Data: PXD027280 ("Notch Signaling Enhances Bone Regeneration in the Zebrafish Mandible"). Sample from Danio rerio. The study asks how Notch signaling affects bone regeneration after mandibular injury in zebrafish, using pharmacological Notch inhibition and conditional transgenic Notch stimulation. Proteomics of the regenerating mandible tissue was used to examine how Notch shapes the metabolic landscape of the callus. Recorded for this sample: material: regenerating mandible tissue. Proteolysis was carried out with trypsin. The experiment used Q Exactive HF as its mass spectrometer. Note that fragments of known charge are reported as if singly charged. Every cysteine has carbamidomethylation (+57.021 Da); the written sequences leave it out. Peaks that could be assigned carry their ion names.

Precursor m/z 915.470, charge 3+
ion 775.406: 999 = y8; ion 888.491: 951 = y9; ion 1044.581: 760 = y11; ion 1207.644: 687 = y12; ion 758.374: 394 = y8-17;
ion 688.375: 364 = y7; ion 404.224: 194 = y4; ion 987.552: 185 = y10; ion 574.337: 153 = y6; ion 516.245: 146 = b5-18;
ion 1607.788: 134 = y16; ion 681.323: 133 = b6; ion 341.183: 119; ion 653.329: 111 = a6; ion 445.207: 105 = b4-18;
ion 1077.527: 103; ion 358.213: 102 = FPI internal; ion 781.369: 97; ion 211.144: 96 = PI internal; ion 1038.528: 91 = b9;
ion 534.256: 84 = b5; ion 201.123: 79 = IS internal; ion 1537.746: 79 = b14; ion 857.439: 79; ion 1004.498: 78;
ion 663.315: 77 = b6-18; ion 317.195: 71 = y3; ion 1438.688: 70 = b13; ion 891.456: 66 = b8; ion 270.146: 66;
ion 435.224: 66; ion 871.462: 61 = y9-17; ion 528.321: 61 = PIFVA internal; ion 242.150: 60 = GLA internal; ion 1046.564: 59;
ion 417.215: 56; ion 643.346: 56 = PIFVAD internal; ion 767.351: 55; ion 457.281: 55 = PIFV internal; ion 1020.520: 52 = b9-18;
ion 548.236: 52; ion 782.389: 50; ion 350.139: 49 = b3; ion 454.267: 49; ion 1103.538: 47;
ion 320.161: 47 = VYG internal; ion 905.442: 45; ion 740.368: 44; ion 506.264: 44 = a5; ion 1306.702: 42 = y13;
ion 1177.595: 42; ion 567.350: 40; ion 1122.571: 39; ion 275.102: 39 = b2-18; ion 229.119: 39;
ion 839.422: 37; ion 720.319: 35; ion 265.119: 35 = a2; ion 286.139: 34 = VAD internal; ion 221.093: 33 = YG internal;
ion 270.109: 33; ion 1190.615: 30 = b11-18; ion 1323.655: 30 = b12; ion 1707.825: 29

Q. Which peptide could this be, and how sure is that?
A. EYGLAFPIFVADDVYGVISNGLSAAR [0.99]